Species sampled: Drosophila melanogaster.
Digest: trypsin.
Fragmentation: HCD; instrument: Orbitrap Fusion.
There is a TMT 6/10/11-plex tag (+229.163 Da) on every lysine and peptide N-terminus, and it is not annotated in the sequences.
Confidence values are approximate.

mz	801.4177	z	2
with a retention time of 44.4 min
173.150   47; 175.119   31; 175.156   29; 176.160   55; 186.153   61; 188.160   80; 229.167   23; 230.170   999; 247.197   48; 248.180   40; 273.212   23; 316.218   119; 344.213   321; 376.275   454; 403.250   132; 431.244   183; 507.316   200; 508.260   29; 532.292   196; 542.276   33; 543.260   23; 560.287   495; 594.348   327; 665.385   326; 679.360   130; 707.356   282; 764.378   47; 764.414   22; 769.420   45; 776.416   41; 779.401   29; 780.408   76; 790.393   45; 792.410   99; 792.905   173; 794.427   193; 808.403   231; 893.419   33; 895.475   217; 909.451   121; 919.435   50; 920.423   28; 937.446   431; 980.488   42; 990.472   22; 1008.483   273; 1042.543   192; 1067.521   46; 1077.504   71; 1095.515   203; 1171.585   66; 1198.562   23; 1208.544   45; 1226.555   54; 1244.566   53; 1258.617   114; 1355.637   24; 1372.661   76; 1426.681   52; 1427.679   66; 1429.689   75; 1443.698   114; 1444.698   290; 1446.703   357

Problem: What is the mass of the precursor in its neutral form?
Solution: Computed: 1600.821 Da. Method: (m/z − 1.00728) × 2.

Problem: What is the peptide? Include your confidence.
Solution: {"NSEFTEASMK": "very high, 99%"}

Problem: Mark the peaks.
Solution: 230.170 = tag ion, 316.218 = a1, 344.213 = b1, 376.275 = y1, 403.250 = a2, 431.244 = b2, 507.316 = y2, 532.292 = a3, 542.276 = b3-H2O, 543.260 = b3-NH3, 560.287 = b3, 594.348 = y3, 665.385 = y4, 679.360 = a4, 707.356 = b4, 776.416 = y5-H2O, 780.408 = a5, 790.393 = b5-H2O, 792.410 = precursor-H2O++, 792.905 = precursor-NH3++, 794.427 = y5, 808.403 = b5, 895.475 = y6, 909.451 = a6, 919.435 = b6-H2O, 920.423 = b6-NH3, 937.446 = b6, 980.488 = a7, 990.472 = b7-H2O, 1008.483 = b7, 1042.543 = y7, 1067.521 = a8, 1077.504 = b8-H2O, 1095.515 = b8, 1171.585 = y8, 1198.562 = a9, 1208.544 = b9-H2O, 1226.555 = b9, 1258.617 = y9

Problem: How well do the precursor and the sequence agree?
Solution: theoretical_mz=801.4159; error=+2.2 ppm.

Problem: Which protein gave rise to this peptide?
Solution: Probable cytochrome P450 12a4, mitochondrial (Cyp12a4, Q9VE00), residues 371 to 380.